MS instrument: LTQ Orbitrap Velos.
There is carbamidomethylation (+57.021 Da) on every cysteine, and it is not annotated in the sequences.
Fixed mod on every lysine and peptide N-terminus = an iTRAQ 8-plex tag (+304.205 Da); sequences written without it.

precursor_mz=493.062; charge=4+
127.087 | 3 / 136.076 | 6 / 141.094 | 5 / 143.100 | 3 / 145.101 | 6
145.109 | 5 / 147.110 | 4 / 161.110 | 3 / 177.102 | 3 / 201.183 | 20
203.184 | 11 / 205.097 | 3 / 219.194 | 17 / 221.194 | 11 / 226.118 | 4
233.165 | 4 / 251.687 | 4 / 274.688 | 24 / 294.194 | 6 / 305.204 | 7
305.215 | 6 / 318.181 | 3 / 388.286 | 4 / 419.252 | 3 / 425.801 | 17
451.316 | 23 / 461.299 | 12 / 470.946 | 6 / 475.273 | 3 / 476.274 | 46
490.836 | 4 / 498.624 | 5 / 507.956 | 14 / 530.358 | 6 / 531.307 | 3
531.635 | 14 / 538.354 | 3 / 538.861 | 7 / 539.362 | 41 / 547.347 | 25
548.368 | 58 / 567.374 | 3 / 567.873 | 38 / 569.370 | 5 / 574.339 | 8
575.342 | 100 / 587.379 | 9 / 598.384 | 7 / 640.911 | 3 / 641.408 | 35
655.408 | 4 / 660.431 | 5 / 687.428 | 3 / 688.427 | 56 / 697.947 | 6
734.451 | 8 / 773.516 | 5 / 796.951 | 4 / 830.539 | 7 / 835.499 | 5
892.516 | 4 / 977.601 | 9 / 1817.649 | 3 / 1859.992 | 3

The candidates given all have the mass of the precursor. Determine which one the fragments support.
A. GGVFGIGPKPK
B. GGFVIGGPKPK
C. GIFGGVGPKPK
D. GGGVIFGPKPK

Candidate D. b and y ions matched to peaks: 9 for A, 9 for B, 8 for C and 14 for D.

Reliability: confident
Peak annotations:
- 575.342: b4
- 548.368: y2
- 688.427: b5
- 476.274: b3
- 539.362: y4(2+)
- 567.873: y5(2+)
- 641.408: y6(2+)
- 547.347: a4
- 274.688: y2(2+)
- 451.316: y1
- 587.379: int. GPK
- 734.451: int. FGPK
- 697.947: y7(2+)
- 305.215: intact tag
- 530.358: y2-H2O
- 835.499: b6
- 660.431: a5
- 490.836: y3(2+)
- 892.516: b7
- 177.102: int. FG-CO
- 205.097: int. FG
- 419.252: b2
- 318.181: int. IFG